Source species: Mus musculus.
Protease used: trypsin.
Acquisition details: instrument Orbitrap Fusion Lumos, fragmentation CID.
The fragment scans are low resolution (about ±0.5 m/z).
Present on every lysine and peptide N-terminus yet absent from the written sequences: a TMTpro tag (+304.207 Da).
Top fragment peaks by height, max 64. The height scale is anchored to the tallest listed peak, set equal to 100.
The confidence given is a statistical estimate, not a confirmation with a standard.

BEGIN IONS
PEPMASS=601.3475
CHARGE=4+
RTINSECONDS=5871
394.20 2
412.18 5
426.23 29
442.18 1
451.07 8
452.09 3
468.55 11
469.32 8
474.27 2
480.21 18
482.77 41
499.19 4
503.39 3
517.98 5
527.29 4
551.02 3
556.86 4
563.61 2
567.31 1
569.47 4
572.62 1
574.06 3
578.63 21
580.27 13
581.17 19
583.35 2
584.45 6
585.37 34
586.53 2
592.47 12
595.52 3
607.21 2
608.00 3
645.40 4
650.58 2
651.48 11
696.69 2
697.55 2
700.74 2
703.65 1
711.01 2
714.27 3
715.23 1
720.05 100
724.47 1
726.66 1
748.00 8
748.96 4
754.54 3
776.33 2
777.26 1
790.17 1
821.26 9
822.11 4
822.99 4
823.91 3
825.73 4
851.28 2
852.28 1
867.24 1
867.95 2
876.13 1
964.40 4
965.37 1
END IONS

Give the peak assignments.
451.07 → y(1)+ +K
720.05 → y(7)++
714.27 → b(3)+ +VYM[Oxidation]
426.23 → b(4)++ +H
964.40 → b(5)+ +L
482.77 → b(5)++
595.52 → b(7)++ +PQ
651.48 → b(11)+++
452.09 → y(1)+ M+1
715.23 → b(3)+ M+1
965.37 → b(5)+ M+1

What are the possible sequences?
{"VYM[Oxidation]HLPQTDNKK": 0.99}